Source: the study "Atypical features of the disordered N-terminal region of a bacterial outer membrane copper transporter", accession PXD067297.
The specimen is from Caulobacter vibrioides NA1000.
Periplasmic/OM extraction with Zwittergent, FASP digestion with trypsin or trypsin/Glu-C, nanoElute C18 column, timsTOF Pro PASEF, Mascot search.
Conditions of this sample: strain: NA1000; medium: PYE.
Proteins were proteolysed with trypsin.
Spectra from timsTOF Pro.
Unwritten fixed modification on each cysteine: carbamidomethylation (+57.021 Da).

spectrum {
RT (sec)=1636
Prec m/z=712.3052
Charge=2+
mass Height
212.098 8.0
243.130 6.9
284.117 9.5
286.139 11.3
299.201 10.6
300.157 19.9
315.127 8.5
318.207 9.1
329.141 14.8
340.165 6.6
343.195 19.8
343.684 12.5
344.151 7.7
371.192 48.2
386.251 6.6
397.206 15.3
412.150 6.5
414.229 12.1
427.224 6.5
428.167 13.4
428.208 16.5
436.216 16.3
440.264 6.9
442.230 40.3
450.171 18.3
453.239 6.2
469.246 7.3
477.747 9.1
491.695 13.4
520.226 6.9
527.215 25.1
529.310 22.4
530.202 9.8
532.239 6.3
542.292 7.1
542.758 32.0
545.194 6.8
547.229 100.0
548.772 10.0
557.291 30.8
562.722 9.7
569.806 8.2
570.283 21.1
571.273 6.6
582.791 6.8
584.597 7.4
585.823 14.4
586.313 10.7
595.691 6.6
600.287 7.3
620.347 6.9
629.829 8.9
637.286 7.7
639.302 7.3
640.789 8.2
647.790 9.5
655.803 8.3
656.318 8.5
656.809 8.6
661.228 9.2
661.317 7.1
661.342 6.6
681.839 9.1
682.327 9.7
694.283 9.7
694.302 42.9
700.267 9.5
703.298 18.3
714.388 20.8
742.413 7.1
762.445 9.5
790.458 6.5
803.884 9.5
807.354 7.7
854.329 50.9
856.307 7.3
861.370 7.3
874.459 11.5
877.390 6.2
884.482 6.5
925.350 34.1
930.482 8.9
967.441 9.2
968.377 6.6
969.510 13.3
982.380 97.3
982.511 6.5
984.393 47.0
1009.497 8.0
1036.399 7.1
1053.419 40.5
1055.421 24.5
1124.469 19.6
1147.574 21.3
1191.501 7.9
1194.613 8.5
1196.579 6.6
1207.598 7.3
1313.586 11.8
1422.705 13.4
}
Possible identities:
#1 ADLAAGACFPCDR (0.99)
Molecular formula: C58H90N18O20S2
Calculated mass: 1422.6020 Da
Precursor error: -4.3 ppm
Intensity explained: 43%
Bond coverage: 8 of 12
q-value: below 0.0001
From protein: Molybdenum cofactor sulfurase related protein (CCNA_00915, A0A0H3C6N0)
Annotation:
- 450.171: y3
- 547.229: y4
- 694.302: y5
- 854.329: y6
- 925.350: y7
- 982.380: y8
- 491.695: y8 2+
- 1053.419: y9
- 527.215: y9 2+
- 1124.469: y10
- 300.157: b3
- 371.192: b4
- 442.230: b5
- 570.283: b7
- 877.390: b9
- 530.202: y4-NH3
- 1036.399: y9-NH3
- 343.195: a4
- 542.292: a7
- 703.298: precursor-H2O 2+